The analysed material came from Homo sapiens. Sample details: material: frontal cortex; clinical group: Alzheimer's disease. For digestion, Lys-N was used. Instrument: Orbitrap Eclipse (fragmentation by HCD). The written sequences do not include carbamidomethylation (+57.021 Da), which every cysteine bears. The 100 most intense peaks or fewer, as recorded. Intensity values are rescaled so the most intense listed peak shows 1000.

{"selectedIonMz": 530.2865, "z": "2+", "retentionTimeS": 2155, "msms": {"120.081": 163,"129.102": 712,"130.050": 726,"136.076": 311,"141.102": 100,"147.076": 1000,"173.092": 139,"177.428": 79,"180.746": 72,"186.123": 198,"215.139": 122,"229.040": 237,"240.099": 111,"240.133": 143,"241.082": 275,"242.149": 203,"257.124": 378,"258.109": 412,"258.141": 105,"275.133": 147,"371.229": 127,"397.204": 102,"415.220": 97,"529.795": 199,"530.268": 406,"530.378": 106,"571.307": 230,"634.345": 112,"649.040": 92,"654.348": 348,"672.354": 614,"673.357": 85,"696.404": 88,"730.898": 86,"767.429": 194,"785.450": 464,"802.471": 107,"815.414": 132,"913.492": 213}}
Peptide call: KELAETLQQ
Reliability: near certain, 99%
Alternative assignments: none close
Modified residues: none | Formula: C45H78N12O17 | Monoisotopic mass: 1058.5608 Da | Precursor mass error: -2.2 ppm | Matched intensity: 59% | Cleavages seen: 6 of 8 | Source protein: Putative peptidyl-tRNA hydrolase PTRHD1 (PTRHD1, Q6GMV3) | Position in protein: 92-100 | Taxon: Homo sapiens | Measured neutral mass: 1058.558 Da | Residues whose order the peaks leave open: K1-E2, A4-E5
Fragment ions: y1-NH3 (130.050); y1 (147.076); internal-TL (215.139); b2-H2O (240.133); internal-LQ (242.149); y2-H2O (257.124); y2-NH3 (258.109); b2 (258.141); y2 (275.133); b3 (371.229); internal-LAET (415.220); b5 (571.307); b6-H2O (654.348); b6 (672.354); b6+i (673.357); b7-H2O (767.429); b7 (785.450); b8 (913.492)